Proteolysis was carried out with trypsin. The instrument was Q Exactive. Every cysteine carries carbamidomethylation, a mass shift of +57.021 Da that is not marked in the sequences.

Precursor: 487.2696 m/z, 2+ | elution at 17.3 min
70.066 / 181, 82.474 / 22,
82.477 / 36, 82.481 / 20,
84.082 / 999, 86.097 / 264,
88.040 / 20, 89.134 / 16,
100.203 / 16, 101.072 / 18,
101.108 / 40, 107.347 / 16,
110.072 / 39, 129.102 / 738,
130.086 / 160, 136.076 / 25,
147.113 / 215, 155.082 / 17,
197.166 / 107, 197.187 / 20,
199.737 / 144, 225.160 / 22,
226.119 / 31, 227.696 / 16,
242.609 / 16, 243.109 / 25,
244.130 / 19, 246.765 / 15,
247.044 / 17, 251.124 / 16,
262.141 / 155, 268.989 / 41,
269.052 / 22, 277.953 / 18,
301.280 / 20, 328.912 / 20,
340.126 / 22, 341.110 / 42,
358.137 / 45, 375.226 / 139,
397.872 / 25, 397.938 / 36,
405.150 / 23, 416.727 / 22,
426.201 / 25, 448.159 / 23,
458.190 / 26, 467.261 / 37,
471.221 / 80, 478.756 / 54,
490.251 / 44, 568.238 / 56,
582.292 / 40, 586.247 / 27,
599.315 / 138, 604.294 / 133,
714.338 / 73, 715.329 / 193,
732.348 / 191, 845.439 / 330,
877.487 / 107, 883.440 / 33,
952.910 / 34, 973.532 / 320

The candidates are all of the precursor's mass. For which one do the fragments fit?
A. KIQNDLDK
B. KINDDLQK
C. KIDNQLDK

A fits best. Matched b and y fragment ions: 8 for A, 3 for B and 6 for C.

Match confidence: almost certain
Ions assigned: {"y1": 147.113, "y2": 262.141, "y3": 375.226, "y4": 490.251, "y5": 604.294, "y6": 732.348, "y7": 845.439, "b5": 599.315, "y1-H2O": 129.102, "y1-NH3": 130.086, "y2-H2O": 244.130, "y6-H2O": 714.338, "y6-NH3": 715.329, "b2-NH3": 225.160, "b4-NH3": 467.261, "b5-NH3": 582.292, "a1": 101.108, "parent-NH3++": 478.756, "parent": 973.532, "QND internal": 358.137, "NDLD internal": 458.190, "IQND internal": 471.221, "imm. K-NH3": 84.082, "imm. L/I": 86.097, "imm. D": 88.040, "imm. Q": 101.072}